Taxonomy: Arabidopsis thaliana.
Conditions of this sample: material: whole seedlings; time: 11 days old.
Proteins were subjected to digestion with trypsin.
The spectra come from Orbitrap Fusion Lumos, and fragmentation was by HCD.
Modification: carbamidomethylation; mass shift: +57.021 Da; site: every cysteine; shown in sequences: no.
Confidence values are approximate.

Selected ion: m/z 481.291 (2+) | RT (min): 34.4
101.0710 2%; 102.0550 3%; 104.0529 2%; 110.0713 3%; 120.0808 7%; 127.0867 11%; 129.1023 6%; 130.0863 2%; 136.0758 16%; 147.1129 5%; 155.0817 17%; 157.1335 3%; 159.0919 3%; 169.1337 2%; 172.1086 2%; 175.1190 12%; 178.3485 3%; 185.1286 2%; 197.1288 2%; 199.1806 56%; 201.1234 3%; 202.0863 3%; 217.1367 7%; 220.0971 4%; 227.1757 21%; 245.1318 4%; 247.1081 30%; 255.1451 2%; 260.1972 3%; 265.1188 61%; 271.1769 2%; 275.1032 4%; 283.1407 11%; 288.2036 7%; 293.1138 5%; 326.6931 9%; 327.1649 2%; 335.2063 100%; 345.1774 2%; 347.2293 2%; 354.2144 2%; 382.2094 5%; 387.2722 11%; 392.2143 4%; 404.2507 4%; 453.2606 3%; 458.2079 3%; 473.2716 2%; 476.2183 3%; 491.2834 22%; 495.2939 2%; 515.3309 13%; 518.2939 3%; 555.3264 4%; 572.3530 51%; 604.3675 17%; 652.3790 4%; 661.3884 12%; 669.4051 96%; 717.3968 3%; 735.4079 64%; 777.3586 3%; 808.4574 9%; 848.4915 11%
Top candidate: IIMISGSIK
Estimated confidence: high
Runners-up: none in contention
Calculated mass: 960.5678 Da; Intensity explained: 28%; Bonds covered: 8 of 8; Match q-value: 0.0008; Measured neutral mass: 960.567 Da
Marked peaks:
101.0710 2% n/a; 102.0550 3% n/a; 104.0529 2% immonium M; 110.0713 3% n/a; 120.0808 7% n/a; 127.0867 11% n/a; 129.1023 6% y1-H2O; 130.0863 2% y1-NH3; 136.0758 16% n/a; 147.1129 5% y1; 155.0817 17% n/a; 157.1335 3% n/a; 159.0919 3% n/a; 169.1337 2% n/a; 172.1086 2% n/a; 175.1190 12% n/a; 178.3485 3% n/a; 185.1286 2% n/a; 197.1288 2% n/a; 199.1806 56% a2; 201.1234 3% n/a; 202.0863 3% n/a; 217.1367 7% n/a; 220.0971 4% n/a; 227.1757 21% b2; 245.1318 4% n/a; 247.1081 30% n/a; 255.1451 2% n/a; 260.1972 3% y2; 265.1188 61% n/a; 271.1769 2% n/a; 275.1032 4% n/a; 283.1407 11% n/a; 288.2036 7% n/a; 293.1138 5% n/a; 326.6931 9% n/a; 327.1649 2% n/a; 335.2063 100% n/a; 345.1774 2% int ISGS; 347.2293 2% y3; 354.2144 2% n/a; 382.2094 5% n/a; 387.2722 11% n/a; 392.2143 4% n/a; 404.2507 4% y4; 453.2606 3% n/a; 458.2079 3% n/a; 473.2716 2% y5-H2O; 476.2183 3% n/a; 491.2834 22% y5; 495.2939 2% n/a; 515.3309 13% n/a; 518.2939 3% n/a; 555.3264 4% n/a; 572.3530 51% n/a; 604.3675 17% y6; 652.3790 4% n/a; 661.3884 12% n/a; 669.4051 96% n/a; 717.3968 3% y7-H2O; 735.4079 64% y7; 777.3586 3% n/a; 808.4574 9% n/a; 848.4915 11% y8